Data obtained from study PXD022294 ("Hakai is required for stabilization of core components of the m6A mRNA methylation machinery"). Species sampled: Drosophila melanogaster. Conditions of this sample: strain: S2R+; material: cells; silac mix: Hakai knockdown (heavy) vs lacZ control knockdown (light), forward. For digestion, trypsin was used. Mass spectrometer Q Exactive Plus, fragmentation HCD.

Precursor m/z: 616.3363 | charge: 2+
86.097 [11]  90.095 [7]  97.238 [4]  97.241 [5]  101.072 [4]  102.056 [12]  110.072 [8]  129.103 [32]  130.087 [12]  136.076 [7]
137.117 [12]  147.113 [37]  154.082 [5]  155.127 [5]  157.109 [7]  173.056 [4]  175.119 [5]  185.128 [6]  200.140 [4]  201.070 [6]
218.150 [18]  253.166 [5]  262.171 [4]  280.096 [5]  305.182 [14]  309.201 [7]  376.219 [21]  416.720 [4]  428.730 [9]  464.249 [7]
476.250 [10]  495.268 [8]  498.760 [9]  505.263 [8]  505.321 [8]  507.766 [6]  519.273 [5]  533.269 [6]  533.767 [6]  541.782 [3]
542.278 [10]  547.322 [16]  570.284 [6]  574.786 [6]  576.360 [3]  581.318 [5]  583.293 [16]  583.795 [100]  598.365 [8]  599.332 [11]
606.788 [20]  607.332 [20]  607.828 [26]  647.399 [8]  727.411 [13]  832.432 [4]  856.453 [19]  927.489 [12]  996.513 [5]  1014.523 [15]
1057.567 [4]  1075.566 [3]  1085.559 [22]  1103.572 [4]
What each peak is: y_1 +K 147.11, y_2 +A 218.15, y_3 +S 305.18, y_4 +A 376.22, y_5 +E 505.26, y_11 1075.57, b_6 598.37, b_7 +E 727.41, b_8 +E 856.45, b_8^2+ 428.73, b_9 +A 927.49, b_9^2+ 464.25, b_10 +S 1014.52, b_10^2+ 507.77, b_11 +A 1085.56, y_1-H2O 129.10, y_1-NH3 130.09, y_2-H2O 200.14, b_10-H2O 996.51, b_10-H2O^2+ 498.76, a_11 1057.57, prec-H2O^2+ 607.33, prec-NH3^2+ 607.83, L/I immonium 86.10, E immonium 102.06
Call: RVLSAAEEASAK
Certainty: 0.99
Alternatives: none found
Modifications: none | Calculated mass: 1230.6568 Da | Error: +1.0 ppm | Bond coverage: 7 of 11 | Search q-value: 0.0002